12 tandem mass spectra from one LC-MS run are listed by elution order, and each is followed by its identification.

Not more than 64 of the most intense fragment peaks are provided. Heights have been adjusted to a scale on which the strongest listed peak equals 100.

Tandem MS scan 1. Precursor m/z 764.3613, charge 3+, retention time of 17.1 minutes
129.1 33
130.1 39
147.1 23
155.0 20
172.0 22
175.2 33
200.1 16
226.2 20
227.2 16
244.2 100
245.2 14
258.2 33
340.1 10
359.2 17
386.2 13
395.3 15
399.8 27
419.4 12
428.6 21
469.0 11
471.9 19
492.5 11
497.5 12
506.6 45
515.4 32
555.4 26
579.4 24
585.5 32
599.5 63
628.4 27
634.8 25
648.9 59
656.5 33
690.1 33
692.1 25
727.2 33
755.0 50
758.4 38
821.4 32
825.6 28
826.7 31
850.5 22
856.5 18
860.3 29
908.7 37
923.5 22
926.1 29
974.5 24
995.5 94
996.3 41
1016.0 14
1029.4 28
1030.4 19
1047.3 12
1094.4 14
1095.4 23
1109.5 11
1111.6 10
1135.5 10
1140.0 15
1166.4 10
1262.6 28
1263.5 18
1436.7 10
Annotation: 175.2 is y1 +R; 359.2 is y3 +PS; 821.4 is y7; 995.5 is y9 +SS; 1094.4 is y10 +V; 1262.6 is y12 +PA; 1436.7 is y14 +SS; 399.8 is b6^2+; 428.6 is b7^2+ +G; 471.9 is b8^2+ +S; 1029.4 is b9 +S; 515.4 is b9^2+; 599.5 is b11^2+ +PA; 648.9 is b12^2+ +V; 244.2 is y2-18; 129.1 is a1; 419.4 is b3 or b7-18^2+; 758.4 is precursor-18^3+; 996.3 is y9 M+1; 1030.4 is b9 M+1; 1263.5 is y12 M+1
Rank 1: RVYELHGSSPAVSSEECTPSR
Est. probability: 90%
Alternative assignments: -
Measured neutral mass: 2290.062 Da

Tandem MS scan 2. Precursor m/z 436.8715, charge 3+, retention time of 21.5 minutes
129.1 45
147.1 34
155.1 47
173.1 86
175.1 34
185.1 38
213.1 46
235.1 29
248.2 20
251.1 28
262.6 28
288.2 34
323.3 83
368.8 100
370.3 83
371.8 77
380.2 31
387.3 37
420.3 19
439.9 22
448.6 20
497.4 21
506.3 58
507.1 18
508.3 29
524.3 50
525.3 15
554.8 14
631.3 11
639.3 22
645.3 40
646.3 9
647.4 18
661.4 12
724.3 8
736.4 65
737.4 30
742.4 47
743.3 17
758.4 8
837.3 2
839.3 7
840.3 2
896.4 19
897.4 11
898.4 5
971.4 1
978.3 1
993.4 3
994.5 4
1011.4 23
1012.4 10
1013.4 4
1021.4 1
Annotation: 175.1 is y1 +R; 288.2 is y2 +L; 387.3 is y3 +V; 524.3 is y4 +H; 639.3 is y5 +D; 736.4 is y6 +P; 368.8 is y6^2+; 839.3 is y7 +C; 420.3 is y7^2+; 896.4 is y8 +G; 448.6 is y8^2+; 1011.4 is y9 +D; 554.8 is y10^2+ +P; 1021.4 is b10; 439.9 is y8-18^2+; 994.5 is y9-17; 497.4 is y9-18^2+; 173.1 is a2; 506.3 is y9^2+ or y4-18; 525.3 is y4 M+1; 737.4 is y6 M+1; 840.3 is y7 M+1; 897.4 is y8 M+1; 1012.4 is y9 M+1
Rank 1: EAPDGCPDHVLR
Est. probability: 90%
Alternative assignments: -
Measured neutral mass: 1307.593 Da

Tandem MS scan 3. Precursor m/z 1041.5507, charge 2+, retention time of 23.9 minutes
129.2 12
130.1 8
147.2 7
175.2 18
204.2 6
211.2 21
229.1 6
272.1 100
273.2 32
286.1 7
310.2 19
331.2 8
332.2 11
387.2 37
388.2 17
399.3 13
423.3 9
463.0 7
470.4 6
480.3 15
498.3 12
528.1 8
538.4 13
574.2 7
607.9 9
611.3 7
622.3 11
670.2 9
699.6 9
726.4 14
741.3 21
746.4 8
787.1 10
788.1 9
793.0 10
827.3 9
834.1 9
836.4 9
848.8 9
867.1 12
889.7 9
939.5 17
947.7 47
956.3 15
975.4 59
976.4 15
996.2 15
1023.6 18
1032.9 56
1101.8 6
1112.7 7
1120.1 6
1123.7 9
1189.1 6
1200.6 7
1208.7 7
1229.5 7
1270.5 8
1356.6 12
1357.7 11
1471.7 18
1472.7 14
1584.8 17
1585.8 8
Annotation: 147.2 is y1 +K; 1471.7 is y14; 1584.8 is y15 +L; 793.0 is y15^2+; 947.7 is y18^2+ +PLV; 286.1 is b3 +TSP; 399.3 is b4 +L; 498.3 is b5 +V; 611.3 is b6 +L; 129.2 is y1-18; 836.4 is y8-18; 480.3 is b5-18; 470.4 is a5; 1200.6 is a12; 726.4 is y7 or b7; 1356.6 is y13 or b13; 1032.9 is precursor-18^2+; 1472.7 is y14 M+1; 1585.8 is y15 M+1
Rank 1: TSPLVLDSNTVTQGHTAGRK
Est. probability: 90%
Alternative assignments: -
Molecular formula: C87H148N28O31; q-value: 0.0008; Measured neutral mass: 2081.087 Da

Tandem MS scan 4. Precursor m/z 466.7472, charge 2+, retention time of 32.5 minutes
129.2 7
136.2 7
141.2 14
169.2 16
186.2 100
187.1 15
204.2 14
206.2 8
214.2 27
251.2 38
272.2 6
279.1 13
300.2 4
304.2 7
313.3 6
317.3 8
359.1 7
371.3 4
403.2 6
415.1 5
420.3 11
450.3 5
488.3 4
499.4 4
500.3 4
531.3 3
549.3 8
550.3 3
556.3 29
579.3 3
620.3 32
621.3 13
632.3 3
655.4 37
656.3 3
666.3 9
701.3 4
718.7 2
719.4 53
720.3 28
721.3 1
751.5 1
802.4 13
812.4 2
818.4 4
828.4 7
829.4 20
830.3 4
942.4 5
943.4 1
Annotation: 204.2 is y2 +GK; 317.3 is y3 +L; 420.3 is y4 +C; 549.3 is y5 +E; 620.3 is y6 +A; 719.4 is y7 +V; 818.4 is y8 +V; 214.2 is b2 +NV; 313.3 is b3 +V; 129.2 is y1-18; 300.2 is y3-17; 403.2 is y4-17; 531.3 is y5-18; 186.2 is a2; 550.3 is y5 M+1; 621.3 is y6 M+1; 720.3 is y7 M+1
Rank 1: NVVAECLGK
Est. probability: 90%
Alternative assignments: -
Measured neutral mass: 931.480 Da

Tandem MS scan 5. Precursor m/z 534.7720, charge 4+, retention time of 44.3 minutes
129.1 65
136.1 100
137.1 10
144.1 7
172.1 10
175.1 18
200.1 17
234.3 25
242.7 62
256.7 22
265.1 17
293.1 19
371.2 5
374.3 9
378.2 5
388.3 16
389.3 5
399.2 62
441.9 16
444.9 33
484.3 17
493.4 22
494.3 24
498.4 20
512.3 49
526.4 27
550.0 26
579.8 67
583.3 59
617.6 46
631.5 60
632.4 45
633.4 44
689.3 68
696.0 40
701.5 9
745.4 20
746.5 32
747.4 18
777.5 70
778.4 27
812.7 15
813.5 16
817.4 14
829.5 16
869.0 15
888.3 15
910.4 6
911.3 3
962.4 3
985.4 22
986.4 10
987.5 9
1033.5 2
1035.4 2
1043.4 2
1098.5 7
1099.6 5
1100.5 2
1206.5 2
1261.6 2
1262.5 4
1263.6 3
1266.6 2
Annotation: 175.1 is y1 +R; 374.3 is y3 +AK; 745.4 is y6 +LEE; 441.9 is y7^2+ +H; 985.4 is y8 +C; 493.4 is y8^2+; 1098.5 is y9 +L; 550.0 is y9^2+; 1261.6 is y10 +Y; 631.5 is y10^2+; 696.0 is y11^2+ +E; 777.5 is y12^2+ +Y; 399.2 is b3 +RQN; 200.1 is b3^2+; 512.3 is b4 +I; 256.7 is b4^2+; 583.3 is b5 +A; 746.5 is b6 +Y; 817.4 is b13^2+; 494.3 is b4-18; 129.1 is a1; 371.2 is a3; 484.3 is a4 or y8-18^2+; 136.1 is Imm-Y; 747.4 is b6 M+1; 986.4 is y8 M+1; 1099.6 is y9 M+1
Rank 1: RQNIAYEYLCHLEEAKR
Est. probability: 90%
Alternative assignments: -
Measured neutral mass: 2135.059 Da

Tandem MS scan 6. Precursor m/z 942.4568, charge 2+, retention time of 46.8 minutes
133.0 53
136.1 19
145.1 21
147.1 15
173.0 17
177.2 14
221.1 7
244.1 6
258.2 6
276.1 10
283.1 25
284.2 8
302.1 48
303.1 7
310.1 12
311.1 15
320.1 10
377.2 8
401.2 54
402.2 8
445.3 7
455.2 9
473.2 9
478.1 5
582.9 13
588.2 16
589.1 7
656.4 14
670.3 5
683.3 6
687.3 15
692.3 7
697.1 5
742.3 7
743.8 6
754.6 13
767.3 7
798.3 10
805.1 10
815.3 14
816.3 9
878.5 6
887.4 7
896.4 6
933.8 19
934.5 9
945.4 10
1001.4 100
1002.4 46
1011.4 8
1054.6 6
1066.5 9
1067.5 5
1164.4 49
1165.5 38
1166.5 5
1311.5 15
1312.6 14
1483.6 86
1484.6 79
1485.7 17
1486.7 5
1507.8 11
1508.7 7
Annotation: 147.1 is y1 +K; 445.3 is y4 +SPN; 767.3 is y7 +HAN; 1066.5 is y10 +LAD; 1507.8 is y14; 754.6 is y14^2+; 805.1 is y15^2+ +T; 878.5 is y16^2+ +F; 276.1 is b2 +QF; 377.2 is b3 +T; 244.1 is y2-17; 697.1 is y13-18^2+; 258.2 is b2-18; 687.3 is b6-18; 933.8 is precursor-18^2+; 1067.5 is y10 M+1
Rank 1: QFTPCQLLADHANSPNK
Est. probability: 90%
Alternative assignments: -
Measured neutral mass: 1882.899 Da

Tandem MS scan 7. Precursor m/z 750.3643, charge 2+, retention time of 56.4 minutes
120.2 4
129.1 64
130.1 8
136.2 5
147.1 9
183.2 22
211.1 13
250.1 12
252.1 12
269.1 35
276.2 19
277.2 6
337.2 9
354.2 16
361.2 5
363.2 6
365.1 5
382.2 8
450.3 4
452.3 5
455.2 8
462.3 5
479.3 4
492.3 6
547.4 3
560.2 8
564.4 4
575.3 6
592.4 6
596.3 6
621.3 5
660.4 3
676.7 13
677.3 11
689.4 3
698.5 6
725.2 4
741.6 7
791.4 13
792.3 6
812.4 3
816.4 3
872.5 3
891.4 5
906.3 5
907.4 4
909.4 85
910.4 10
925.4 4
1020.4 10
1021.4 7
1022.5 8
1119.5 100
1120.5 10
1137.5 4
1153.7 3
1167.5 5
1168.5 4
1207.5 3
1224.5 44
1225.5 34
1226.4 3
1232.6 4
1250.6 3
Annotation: 147.1 is y1 +K; 250.1 is y2 +C; 363.2 is y3 +L; 492.3 is y4 +E; 621.3 is y5 +E; 791.4 is y7 +GL; 906.3 is y8 +D; 1020.4 is y9 +N; 1167.5 is y10 +F; 1224.5 is y11 +G; 676.7 is y12^2+ +K; 276.2 is b2 +FK; 1137.5 is b10; 1250.6 is b11 +L; 129.1 is y1-18; 1207.5 is y11-17; 462.3 is b4-18; 1119.5 is b10-18; 1232.6 is b11-18; 452.3 is a4; 792.3 is y7 M+1; 1021.4 is y9 M+1; 1168.5 is y10 M+1; 1225.5 is y11 M+1
Rank 1: FKGFNDGLEELCK
Est. probability: 90%
Alternative assignments: -
Measured neutral mass: 1498.714 Da

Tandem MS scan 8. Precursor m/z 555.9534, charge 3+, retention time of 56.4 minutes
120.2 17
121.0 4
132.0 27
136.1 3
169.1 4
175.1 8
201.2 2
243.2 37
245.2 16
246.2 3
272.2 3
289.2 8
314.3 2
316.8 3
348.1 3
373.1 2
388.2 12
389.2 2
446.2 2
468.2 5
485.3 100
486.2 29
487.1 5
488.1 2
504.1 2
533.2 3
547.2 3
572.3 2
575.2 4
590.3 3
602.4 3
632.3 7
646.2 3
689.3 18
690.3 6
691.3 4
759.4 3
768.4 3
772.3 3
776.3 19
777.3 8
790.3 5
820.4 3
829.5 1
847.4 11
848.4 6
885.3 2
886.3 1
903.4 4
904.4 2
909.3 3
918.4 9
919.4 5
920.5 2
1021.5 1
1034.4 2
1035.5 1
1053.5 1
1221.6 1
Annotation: 175.1 is y1 +R; 132.0 is y2^2+ +S; 289.2 is y5^2+ +LMA; 1053.5 is y9; 201.2 is b2 +IS; 485.3 is b4 +RQ; 243.2 is b4^2+; 776.3 is b6 +QY; 245.2 is y2-17; 468.2 is b4-17; 759.4 is b6-17; 136.1 is Imm-Y; 486.2 is b4 M+1; 777.3 is b6 M+1
Rank 1: ISRQQYQNALMASR
Est. probability: 95%
Alternative assignments: -
Molecular formula: C69H116N24O22S; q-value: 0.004; Measured neutral mass: 1664.838 Da

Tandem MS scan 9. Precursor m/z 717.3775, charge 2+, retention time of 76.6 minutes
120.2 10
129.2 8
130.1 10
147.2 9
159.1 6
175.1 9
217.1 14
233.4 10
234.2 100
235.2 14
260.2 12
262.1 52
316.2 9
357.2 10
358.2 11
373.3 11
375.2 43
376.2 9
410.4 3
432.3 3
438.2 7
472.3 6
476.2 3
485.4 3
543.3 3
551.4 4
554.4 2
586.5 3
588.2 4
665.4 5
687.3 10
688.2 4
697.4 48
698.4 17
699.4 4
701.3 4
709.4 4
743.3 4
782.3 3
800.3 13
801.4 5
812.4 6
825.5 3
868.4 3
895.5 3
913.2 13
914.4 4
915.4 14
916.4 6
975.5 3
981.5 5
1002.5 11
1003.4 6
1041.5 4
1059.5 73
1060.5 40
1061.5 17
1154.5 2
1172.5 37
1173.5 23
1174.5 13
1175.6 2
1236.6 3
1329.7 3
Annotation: 147.2 is y1 +K; 260.2 is y2 +L; 373.3 is y3 +I; 472.3 is y4 +V; 697.4 is y6 +PQ; 812.4 is y7 +D; 915.4 is y8 +C; 1002.5 is y9 +S; 1059.5 is y10 +G; 1172.5 is y11 +L; 262.1 is b2 +NF; 375.2 is b3 +L; 432.3 is b4 +G; 1061.5 is b10; 129.2 is y1-18; 130.1 is y1-17; 1041.5 is y10-18; 1154.5 is y11-18; 357.2 is b3-18; 358.2 is b3-17; 234.2 is a2; 120.2 is Imm-F; 376.2 is b3 M+1; 698.4 is y6 M+1; 916.4 is y8 M+1; 1003.4 is y9 M+1; 1060.5 is y10 M+1; 1173.5 is y11 M+1
Rank 1: NFLGSCDPQVILK
Est. probability: 90%
Alternative assignments: -
Measured neutral mass: 1432.740 Da

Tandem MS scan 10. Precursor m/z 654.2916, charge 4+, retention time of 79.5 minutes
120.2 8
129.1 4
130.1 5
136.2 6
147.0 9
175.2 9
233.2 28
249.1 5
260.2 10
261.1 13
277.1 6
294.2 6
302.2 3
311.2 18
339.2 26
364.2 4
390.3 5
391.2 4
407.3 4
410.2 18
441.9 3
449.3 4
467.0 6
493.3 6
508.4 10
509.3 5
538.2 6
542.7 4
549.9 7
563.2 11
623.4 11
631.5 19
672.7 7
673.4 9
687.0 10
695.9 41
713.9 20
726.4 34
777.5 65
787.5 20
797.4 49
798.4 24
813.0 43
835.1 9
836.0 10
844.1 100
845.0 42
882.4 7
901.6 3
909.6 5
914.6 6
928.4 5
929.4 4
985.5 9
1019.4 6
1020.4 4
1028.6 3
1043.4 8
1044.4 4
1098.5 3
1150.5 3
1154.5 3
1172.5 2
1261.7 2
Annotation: 147.0 is y1 +K; 260.2 is y2 +I; 407.3 is y3 +F; 508.4 is y4 +T; 623.4 is y5 +D; 726.4 is y6 +C; 797.4 is y7 +A; 928.4 is y8 +M; 1043.4 is y9 +D; 261.1 is b2 +LF; 1172.5 is b9; 844.1 is b14^2+; 563.2 is b14^3+; 909.6 is b15^2+ +M; 129.1 is y1-18; 130.1 is y1-17; 777.5 is b13-18^2+; 835.1 is b14-18^2+; 233.2 is a2; 120.2 is Imm-F; 798.4 is y7 M+1; 929.4 is y8 M+1; 1044.4 is y9 M+1
Rank 1: LFEFMHETHDGVQDMACDTFIK
Est. probability: 90%
Alternative assignments: -
Measured neutral mass: 2613.137 Da

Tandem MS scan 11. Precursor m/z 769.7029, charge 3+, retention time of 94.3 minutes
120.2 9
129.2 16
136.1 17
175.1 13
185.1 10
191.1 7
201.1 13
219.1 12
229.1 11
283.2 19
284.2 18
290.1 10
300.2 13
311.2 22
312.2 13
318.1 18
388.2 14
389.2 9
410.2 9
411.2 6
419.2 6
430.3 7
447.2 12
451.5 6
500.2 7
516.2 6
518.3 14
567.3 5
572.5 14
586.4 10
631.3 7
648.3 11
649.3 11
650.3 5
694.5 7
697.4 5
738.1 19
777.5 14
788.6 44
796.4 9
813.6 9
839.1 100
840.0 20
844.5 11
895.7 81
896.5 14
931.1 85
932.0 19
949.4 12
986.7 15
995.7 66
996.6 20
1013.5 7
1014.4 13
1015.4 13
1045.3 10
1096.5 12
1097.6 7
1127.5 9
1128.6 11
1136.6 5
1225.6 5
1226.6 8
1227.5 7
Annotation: 175.1 is y1 +R; 430.3 is y4 +AAL; 451.5 is y7^2+ +RWE; 572.5 is y9^2+ +IE; 694.5 is y11^2+ +ED; 738.1 is y12^2+ +S; 788.6 is y13^2+ +T; 839.1 is y14^2+ +T; 895.7 is y15^2+ +L; 931.1 is y16^2+ +A; 995.7 is y17^2+ +E; 1045.3 is y18^2+ +V; 697.4 is y18^3+; 1096.5 is y19^2+ +C; 219.1 is b2 +DC; 318.1 is b3 +V; 447.2 is b4 +E; 518.3 is b5 +A; 631.3 is b6 +L; 1013.5 is y8-17; 986.7 is y17-18^2+; 201.1 is b2-18; 300.2 is b3-18; 500.2 is b5-18; 191.1 is a2; 290.1 is a3; 419.2 is a4
Rank 1: DCVEALTTSEDIERWEAALR
Est. probability: 90%
Alternative assignments: -
Measured neutral mass: 2306.087 Da

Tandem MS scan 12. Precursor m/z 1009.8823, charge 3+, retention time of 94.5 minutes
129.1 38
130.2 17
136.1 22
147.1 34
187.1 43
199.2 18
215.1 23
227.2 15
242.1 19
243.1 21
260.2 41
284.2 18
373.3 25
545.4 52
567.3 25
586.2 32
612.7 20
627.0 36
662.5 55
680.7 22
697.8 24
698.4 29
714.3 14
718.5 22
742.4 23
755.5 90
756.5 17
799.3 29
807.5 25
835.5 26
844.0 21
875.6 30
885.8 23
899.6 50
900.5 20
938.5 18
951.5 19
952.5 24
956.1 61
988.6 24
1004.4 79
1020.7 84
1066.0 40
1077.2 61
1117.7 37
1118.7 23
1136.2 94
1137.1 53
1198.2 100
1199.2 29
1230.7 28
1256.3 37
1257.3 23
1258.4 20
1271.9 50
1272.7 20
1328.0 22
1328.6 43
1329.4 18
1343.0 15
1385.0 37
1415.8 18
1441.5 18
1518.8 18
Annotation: 147.1 is y1 +K; 260.2 is y2 +L; 373.3 is y3 +L; 875.6 is y7; 988.6 is y8 +I; 1117.7 is y9 +E; 1230.7 is y10 +L; 1415.8 is y12 +GQ; 1518.8 is y13 +C; 1343.0 is y24^2+; 215.1 is b2 +TL; 742.4 is b7; 952.5 is b9 +PL; 545.4 is b10^2+ +H; 627.0 is b11^2+ +Y; 662.5 is b12^2+ +A; 697.8 is b13^2+ +A; 755.5 is b14^2+ +D; 835.5 is b16^2+ +CG; 899.6 is b17^2+ +Q; 956.1 is b18^2+ +L; 1020.7 is b19^2+ +E; 1077.2 is b20^2+ +I; 718.5 is b20^3+; 1198.2 is b22^2+ +LE; 799.3 is b22^3+; 1271.9 is b23^2+ +F; 1328.6 is b24^2+ +L; 885.8 is b24^3+; 1385.0 is b25^2+ +L; 1441.5 is b26^2+ +L; 129.1 is y1-18; 242.1 is y2-18; 243.1 is y2-17; 844.0 is y15-18^2+; 187.1 is a2; 714.3 is a7; 136.1 is Imm-Y; 1118.7 is y9 M+1
Rank 1: TLEGGRKPLHYAADCGQLEILEFLLLK
Est. probability: 90%
Alternative assignments: -
Measured neutral mass: 3026.625 Da

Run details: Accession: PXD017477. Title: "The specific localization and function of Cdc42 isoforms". The sample was sourced from Homo sapiens. Conditions of this sample: strain: HEK; material: cell lysate; extract: GFP-Trap immunoprecipitation, on-bead trypsin/LysC digest; time: 2 days after transfection. Enzymatic digestion was performed using trypsin. Instrument used: Orbitrap Fusion. Fragmentation used: HCD. Fragments were measured at unit resolution, so match them within 0.5 m/z.